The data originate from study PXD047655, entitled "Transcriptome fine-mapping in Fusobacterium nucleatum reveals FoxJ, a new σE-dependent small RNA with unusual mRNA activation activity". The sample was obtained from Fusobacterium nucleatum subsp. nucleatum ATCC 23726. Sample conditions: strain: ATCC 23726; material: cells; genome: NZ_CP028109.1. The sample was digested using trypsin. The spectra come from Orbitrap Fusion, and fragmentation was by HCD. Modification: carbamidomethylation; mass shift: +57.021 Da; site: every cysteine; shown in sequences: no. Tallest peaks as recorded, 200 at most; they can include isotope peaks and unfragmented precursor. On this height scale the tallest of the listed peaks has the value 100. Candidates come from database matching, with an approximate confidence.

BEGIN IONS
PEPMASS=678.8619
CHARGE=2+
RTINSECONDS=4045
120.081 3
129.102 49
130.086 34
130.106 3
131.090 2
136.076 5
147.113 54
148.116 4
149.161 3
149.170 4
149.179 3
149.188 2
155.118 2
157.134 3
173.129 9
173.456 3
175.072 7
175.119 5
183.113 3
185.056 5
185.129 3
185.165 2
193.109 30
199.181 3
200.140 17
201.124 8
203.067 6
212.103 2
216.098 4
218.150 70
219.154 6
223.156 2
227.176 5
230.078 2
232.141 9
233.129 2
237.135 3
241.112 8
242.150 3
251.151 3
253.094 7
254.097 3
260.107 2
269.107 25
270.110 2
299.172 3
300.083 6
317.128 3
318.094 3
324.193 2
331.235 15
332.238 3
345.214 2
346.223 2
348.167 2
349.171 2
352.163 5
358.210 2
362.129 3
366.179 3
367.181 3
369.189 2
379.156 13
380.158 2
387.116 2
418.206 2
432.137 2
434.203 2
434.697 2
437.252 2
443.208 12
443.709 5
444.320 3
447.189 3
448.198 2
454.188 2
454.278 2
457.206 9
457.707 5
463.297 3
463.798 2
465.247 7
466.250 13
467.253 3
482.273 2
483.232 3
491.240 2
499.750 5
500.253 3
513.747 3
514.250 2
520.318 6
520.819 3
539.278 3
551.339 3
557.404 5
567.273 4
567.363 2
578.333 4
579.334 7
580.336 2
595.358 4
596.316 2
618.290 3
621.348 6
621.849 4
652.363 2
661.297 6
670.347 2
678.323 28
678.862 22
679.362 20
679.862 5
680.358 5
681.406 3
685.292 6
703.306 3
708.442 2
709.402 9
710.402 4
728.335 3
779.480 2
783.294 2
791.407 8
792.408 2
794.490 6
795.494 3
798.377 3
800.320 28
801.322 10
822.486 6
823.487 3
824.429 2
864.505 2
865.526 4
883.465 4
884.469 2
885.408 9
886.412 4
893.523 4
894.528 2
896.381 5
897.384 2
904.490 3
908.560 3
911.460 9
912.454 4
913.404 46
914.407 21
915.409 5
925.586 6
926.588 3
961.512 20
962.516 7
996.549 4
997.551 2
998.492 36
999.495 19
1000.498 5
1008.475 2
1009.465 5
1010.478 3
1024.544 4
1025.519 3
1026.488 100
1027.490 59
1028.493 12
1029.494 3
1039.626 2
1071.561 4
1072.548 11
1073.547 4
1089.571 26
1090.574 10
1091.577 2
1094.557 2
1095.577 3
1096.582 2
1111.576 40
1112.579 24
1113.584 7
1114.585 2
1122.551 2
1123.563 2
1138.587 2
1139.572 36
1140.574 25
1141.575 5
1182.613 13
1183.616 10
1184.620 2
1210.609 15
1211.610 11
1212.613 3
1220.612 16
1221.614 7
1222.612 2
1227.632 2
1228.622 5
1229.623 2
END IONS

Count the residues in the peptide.
Length: 12 residues.

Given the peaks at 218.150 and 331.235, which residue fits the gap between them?
Subtraction gives 113.085, which matches the residue mass of leucine or isoleucine (L/I) (113.084).

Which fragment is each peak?
147.11 -> y1 | 218.15 -> y2 | 331.24 -> y3 | 444.32 -> y4 | 557.40 -> y5 | 925.59 -> y8 | 463.30 -> y8++ | 1039.63 -> y9 | 520.32 -> y9++ | 621.35 -> y11++ | 203.07 -> b2 | 318.09 -> b3 | 432.14 -> b4 | 685.29 -> b6 | 800.32 -> b7 | 913.40 -> b8 | 457.21 -> b8++ | 1026.49 -> b9 | 513.75 -> b9++ | 1139.57 -> b10 | 1210.61 -> b11 | 129.10 -> y1-H2O | 130.09 -> y1-NH3 | 200.14 -> y2-H2O | 201.12 -> y2-NH3 | 908.56 -> y8-NH3 | 185.06 -> b2-H2O | 300.08 -> b3-H2O | 783.29 -> b7-NH3 | 896.38 -> b8-NH3 | 448.20 -> b8-H2O++ | 1008.48 -> b9-H2O | 1009.47 -> b9-NH3 | 1122.55 -> b10-NH3 | 175.07 -> a2 | 885.41 -> a8 | 998.49 -> a9 | 1111.58 -> a10 | 1182.61 -> a11 | 670.35 -> prec-NH3++ | 678.86 -> prec++ | 157.13 -> internal-IA-CO | 185.13 -> internal-IA | 199.18 -> internal-LL-CO | 212.10 -> internal-NP | 227.18 -> internal-LL | 230.08 -> internal-DN | 369.19 -> internal-PRD | 482.27 -> internal-PRDL | 483.23 -> internal-DNPR | 595.36 -> internal-PRDLL | 708.44 -> internal-PRDLLI | 130.11 -> y1-H2O M+1 | 131.09 -> y1-NH3 M+1 | 148.12 -> y1 M+1 | 219.15 -> y2 M+1 | 332.24 -> y3 M+1 | 457.71 -> b8++ M+1 | 463.80 -> y8++ M+1 | 514.25 -> b9++ M+1 | 520.82 -> y9++ M+1 | 621.85 -> y11++ M+1 | 679.36 -> prec++ M+1 | 679.86 -> prec++ M+2 | 801.32 -> b7 M+1 | 886.41 -> a8 M+1 | 897.38 -> b8-NH3 M+1 | 914.41 -> b8 M+1 | 915.41 -> b8 M+2 | 926.59 -> y8 M+1 | 999.50 -> a9 M+1 | 1000.50 -> a9 M+2 | 1027.49 -> b9 M+1 | 1028.49 -> b9 M+2 | 1029.49 -> b9 M+3 | 1112.58 -> a10 M+1 | 1113.58 -> a10 M+2 | 1114.59 -> a10 M+3 | 1123.56 -> b10-NH3 M+1 | 1140.57 -> b10 M+1 | 1141.58 -> b10 M+2 | 1183.62 -> a11 M+1 | 1184.62 -> a11 M+2 | 1211.61 -> b11 M+1 | 1212.61 -> b11 M+2

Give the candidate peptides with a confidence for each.
DSDNPRDLLIAK - secure
Apparently also in the isolation window: HMQGLLPYGEGR (2+), giving 175.12 -> y1 | 232.14 -> y2 | 269.11 -> b2 | 418.21 -> y4 | 454.19 -> b4 | 567.27 -> b5 | 678.32 -> y6 | 680.36 -> b6 | 791.41 -> y7 | 904.49 -> y8 | 961.51 -> y9 | 1089.57 -> y10 | 1220.61 -> y11